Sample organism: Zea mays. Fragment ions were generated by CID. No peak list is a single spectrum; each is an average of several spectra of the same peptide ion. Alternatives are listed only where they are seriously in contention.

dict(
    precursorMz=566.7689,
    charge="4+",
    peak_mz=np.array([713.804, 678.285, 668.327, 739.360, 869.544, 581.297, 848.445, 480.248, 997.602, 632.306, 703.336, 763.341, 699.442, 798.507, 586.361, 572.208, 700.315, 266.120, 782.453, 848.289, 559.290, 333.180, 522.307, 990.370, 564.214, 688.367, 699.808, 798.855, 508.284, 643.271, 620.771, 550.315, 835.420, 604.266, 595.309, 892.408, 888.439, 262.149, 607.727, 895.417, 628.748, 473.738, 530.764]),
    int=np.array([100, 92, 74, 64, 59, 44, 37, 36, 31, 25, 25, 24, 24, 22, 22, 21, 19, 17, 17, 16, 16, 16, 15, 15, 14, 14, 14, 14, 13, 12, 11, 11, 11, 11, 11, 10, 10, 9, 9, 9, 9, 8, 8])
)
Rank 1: VLSHASSGRDDDDAVASTFASR (prob. 99%)
Molecular formula: C92H146N30O37 | Theoretical neutral mass: 2263.0465 Da | Residues the ladder does not order: V1-A5, S7-G8, R9-D12, S21-R22
Fragment matches:
- b14++, 713.804
- b13++, 678.285
- y6, 668.327
- b8, 739.360
- y5, 581.297
- y4, 480.248
- b15++, 763.341
- y3, 333.180
- b16++, 798.855
- b5, 508.284
- b12++, 620.771
- b6, 595.309
- y2, 262.149